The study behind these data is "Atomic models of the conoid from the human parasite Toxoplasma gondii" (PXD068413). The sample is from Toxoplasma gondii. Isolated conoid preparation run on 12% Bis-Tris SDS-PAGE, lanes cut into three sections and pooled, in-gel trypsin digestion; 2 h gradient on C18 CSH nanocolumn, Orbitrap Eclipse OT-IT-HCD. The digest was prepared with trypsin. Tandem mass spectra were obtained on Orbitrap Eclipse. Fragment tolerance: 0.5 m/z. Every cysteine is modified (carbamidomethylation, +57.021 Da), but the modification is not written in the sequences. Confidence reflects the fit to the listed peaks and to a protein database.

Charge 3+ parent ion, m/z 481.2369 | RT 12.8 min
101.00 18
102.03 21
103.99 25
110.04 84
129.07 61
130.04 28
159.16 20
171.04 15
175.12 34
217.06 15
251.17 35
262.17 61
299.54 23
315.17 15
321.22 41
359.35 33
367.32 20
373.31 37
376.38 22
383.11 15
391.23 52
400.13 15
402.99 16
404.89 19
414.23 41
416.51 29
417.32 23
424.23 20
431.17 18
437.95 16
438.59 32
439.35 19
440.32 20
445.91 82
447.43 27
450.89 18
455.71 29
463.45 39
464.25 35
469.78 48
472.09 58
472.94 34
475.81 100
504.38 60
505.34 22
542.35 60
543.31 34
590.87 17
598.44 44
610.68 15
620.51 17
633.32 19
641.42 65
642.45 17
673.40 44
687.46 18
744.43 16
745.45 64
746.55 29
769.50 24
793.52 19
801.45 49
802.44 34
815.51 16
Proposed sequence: ERQQMQHLESR (confidence 99%)
Molecular formula: C57H96N22O20S | Theoretical neutral mass: 1440.6892 Da | Intensity explained: 40% | Cleavages seen: 9 of 10 | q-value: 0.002 | Organism: Toxoplasma gondii | Order taken from the database: R2-Q3
Annotated peaks: H immonium 110.04, y5 641.42, y2 262.17, y4 504.38, b4 542.35, y3 391.23, b6 801.45, b7++ 469.78, b5 673.40, b3 414.23, y5++ 321.22, y1 175.12, y10+++ 438.59, M immonium 103.99, y6 769.50, y4 13C 505.34, y6-H2O++ 376.38, a1 102.03, y7++ 450.89, b9++ 590.87, y5 13C 642.45